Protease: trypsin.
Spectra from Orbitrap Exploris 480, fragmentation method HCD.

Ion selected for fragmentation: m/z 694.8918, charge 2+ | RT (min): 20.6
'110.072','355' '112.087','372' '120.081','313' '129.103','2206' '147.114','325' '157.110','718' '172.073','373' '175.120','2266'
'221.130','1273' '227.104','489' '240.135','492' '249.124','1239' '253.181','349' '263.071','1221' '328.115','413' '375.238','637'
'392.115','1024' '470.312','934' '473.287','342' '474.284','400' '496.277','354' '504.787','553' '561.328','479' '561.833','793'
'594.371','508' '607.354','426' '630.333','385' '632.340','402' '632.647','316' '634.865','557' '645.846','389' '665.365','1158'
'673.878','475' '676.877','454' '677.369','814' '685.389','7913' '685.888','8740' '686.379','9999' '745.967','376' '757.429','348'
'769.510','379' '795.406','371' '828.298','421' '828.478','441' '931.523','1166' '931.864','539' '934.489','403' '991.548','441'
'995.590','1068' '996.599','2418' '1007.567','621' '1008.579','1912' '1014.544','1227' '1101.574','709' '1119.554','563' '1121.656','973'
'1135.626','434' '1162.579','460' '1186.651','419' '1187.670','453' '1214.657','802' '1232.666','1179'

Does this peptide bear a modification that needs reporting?
None to report.

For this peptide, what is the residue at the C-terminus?
R, that is, arginine.

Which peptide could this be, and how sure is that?
RPNLIYAGESIR - confident, 99%

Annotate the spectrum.
686.38: p-NH3^2+
685.89: p-H2O^2+
175.12: y1
1014.54: b9
1232.67: y11
1214.66: b11
157.11: y1-H2O
1101.57: b10
375.24: y3
594.37: b5
828.48: b7
1135.63: y10
632.34: y6
112.09: imm(R-NH3)
795.41: y7
757.43: b6

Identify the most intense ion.
The ion observed at m/z 686.379 is p-NH3^2+. It represents the whole peptide after loss of ammonia.

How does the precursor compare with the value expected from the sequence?
Calculated m/z: 694.8859; error: +8.5 ppm.

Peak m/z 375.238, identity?
The ion at m/z 375.238 is y3, corresponding to the last 3 residues (SIR), charge 1+.

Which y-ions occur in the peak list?
y1, y3, y6, y7, y10 and y11.